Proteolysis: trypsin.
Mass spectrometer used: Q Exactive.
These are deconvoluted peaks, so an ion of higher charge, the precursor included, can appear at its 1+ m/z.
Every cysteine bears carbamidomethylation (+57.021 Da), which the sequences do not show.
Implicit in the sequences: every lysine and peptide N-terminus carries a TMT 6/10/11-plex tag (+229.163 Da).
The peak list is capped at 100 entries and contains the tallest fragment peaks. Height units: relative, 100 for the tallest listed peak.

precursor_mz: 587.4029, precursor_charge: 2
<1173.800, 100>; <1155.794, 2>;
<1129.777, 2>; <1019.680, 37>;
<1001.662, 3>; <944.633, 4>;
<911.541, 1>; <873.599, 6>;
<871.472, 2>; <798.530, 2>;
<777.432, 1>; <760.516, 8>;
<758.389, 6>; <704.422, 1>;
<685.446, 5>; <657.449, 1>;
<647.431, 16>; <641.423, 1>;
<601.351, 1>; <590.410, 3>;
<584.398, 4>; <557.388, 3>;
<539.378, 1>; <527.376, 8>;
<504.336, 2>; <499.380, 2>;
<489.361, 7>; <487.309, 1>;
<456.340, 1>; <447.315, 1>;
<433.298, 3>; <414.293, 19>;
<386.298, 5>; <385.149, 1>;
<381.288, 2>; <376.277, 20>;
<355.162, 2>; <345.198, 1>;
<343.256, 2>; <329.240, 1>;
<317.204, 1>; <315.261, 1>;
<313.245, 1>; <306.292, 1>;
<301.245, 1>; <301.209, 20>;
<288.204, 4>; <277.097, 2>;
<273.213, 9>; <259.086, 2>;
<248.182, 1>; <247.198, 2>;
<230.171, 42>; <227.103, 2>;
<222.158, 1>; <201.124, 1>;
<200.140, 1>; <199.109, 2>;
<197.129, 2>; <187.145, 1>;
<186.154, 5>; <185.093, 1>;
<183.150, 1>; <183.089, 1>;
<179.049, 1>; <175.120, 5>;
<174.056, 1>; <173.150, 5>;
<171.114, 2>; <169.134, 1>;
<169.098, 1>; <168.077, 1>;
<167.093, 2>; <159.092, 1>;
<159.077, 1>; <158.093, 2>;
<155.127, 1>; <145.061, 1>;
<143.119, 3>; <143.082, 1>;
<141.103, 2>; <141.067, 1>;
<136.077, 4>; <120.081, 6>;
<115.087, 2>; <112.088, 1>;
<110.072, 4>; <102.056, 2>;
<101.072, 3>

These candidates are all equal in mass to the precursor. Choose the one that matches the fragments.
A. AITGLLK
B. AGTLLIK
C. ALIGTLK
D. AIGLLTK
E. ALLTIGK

C, i.e. ALIGTLK. b and y ions with a match: 8 for A, 6 for B, 12 for C, 8 for D and 9 for E.

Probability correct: 0.99
Annotation:
230.171	intact tag
273.213	a1
301.209	b1
376.277	y1
386.298	a2
414.293	b2
489.361	y2
499.380	a3
527.376	b3
584.398	b4
590.410	y3
647.431	y4
657.449	a5
685.446	b5
760.516	y5
798.530	b6
873.599	y6
1173.800	prec